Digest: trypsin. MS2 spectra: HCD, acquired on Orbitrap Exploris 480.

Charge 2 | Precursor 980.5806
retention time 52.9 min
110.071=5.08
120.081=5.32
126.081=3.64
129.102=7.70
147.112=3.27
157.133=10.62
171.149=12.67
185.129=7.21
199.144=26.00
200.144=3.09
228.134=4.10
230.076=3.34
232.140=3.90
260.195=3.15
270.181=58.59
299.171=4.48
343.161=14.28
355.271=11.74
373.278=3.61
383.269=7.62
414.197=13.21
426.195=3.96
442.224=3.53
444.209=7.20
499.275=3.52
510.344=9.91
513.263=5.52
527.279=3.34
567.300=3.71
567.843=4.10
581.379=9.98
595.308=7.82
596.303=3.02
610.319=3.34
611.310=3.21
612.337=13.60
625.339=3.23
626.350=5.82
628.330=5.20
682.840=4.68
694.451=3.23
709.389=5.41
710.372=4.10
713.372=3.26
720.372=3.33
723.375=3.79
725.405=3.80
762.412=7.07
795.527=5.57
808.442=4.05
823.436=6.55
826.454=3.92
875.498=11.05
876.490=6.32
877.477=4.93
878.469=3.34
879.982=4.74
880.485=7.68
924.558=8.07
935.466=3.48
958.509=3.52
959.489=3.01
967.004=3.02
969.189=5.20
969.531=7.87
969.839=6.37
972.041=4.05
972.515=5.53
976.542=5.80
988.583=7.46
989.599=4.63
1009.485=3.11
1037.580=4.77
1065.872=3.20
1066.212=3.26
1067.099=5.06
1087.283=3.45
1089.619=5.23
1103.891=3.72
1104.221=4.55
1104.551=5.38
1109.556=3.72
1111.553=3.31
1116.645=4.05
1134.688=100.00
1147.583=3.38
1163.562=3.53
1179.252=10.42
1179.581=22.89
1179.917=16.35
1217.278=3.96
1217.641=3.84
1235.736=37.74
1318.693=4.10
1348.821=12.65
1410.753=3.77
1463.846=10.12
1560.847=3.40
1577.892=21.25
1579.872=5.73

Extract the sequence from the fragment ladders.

The 2+ precursor ion, m/z 980.5806, has neutral mass 1959.147 Da.

y ladder, read from the C-terminal end, beginning with water plus a proton (19.018):
y1 147.112: +128.094 = K
y2 260.195: +113.083 = L/I
y3 373.278: +113.083 = L/I
y4 510.344: +137.066 = H
y5 581.379: +71.035 = A
y6 694.451: +113.072 = L/I
y8 924.558: +230.107 = a gap consistent with E + T, or M + V
y10 1134.688: +210.130 = a gap consistent with L/I + P
y11 1235.736: +101.048 = T
y12 1348.821: +113.085 = L/I
y13 1463.846: +115.025 = D
y14 1577.892: +114.046 = N
Interval from the last y ion to the full peptide (MH+): 382.26 = a gap that this step does not resolve

Take a proton (1.007) as the start and read the b series from the N-terminus:
b2 199.144: +198.137 = possibly V + V
b3 270.181: +71.037 = A
b4 383.269: +113.088 = L/I
b6 612.337: +229.068 = a gap consistent with D + N
b8 826.454: +214.117 = a gap consistent with L/I + T

That gives [gap 198.137]ALNDLT[gap 210.130][gap 230.107]LAHLLK; these steps do not settle the rest. Mass does not tell L from I, so L stands for either.

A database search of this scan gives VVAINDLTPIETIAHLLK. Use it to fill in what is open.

VV weighs 198.137, for the gap of 198.137.
PI weighs 210.137, for the gap of 210.130.
ET weighs 230.090, for the gap of 230.107.
Whole peptide: calculated 1959.140 Da, measured 1959.147.

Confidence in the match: very high, 99%
Peak identities:
mz,ion
1134.688,y10
270.181,b3
1235.736,y11
199.144,b2
1577.892,y14
343.161,internal-IND
612.337,b6
414.197,internal-AIND
171.149,a2
1348.821,y12
355.271,y3-H2O
157.133,internal-AI-CO
1463.846,y13
581.379,y5
510.344,y4
924.558,y8
595.308,b6-NH3
129.102,y1-H2O
383.269,b4
185.129,internal-AI
444.209,internal-NDLT
110.071,H immonium
299.171,internal-AIN
567.843,y10^2+
228.134,internal-IN
808.442,b8-H2O
826.454,b8
373.278,y3
1560.847,y14-NH3
230.076,internal-ND
147.112,y1
694.451,y6
260.195,y2